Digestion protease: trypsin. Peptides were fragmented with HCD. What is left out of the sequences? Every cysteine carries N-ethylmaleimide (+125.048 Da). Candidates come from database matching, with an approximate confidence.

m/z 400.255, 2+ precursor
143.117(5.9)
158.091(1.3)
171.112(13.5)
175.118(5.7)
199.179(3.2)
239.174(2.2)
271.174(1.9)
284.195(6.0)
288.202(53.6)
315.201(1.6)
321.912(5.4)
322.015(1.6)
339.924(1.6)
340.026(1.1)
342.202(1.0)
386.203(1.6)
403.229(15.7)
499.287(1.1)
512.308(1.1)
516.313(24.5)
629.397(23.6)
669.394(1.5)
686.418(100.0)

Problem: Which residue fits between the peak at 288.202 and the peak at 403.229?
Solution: The gap comes to 115.027. The residue that fits is aspartate (D), residue mass 115.027.

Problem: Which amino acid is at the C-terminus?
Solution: Arginine [R].

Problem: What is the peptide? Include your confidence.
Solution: IGLLDLR
Conf.: 99%

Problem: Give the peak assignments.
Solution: a2 = 143.117 | y1-NH3 = 158.091 | b2 = 171.112 | y1 = 175.118 | y2-NH3 = 271.174 | b3 = 284.195 | y2 = 288.202 | y5^2 = 315.201 | int LLD = 342.202 | y3-NH3 = 386.203 | y3 = 403.229 | y4-NH3 = 499.287 | b5 = 512.308 | y4 = 516.313 | y5 = 629.397 | y6-NH3 = 669.394 | y6 = 686.418